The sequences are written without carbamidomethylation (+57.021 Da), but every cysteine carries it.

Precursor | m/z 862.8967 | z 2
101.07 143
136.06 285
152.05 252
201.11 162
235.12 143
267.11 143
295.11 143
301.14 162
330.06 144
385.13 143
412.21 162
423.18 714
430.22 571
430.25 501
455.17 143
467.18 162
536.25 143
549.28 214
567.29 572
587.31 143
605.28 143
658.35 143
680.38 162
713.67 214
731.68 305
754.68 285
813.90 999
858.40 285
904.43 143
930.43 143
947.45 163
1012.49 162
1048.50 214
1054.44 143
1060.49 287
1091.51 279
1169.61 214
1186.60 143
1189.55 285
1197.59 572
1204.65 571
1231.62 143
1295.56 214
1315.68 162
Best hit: M[Oxidation]FQLS[Phospho]VQDIHPGEK - 99%
Mods: oxidation on M1 and phosphorylation on S5
Theoretical neutral mass: 1723.7641 Da
Precursor mass error: +8.6 ppm
Matched intensity: 54%
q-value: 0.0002
From protein: Multiphosphoryl transfer protein (fruB, P69812)
Protein's organism: Escherichia coli
Stretches of unproven order: M1-F2, S5-D8, P11-K14
What each peak is: 101.07 imm Q | 267.11 a(2) | 295.11 b(2) | 412.21 y(4)-H2O | 423.18 b(3) | 430.22 y(4) | 536.25 b(4) | 549.28 y(5)-H2O | 567.29 y(5) | 605.28 b(5)-H3PO4 | 680.38 y(6) | 813.90 parent-H3PO4++ | 947.45 b(8)-H3PO4 | 1060.49 b(9)-H3PO4 | 1189.55 y(10) | 1197.59 b(10)-H3PO4 | 1204.65 y(11)-H3PO4 | 1295.56 b(10)

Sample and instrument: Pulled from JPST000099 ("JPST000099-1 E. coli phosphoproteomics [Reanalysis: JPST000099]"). Organism(s): Escherichia coli. Recorded for this sample: extract: phosphopeptide enrichment. Digested with trypsin. These spectra were measured on TripleTOF 5600.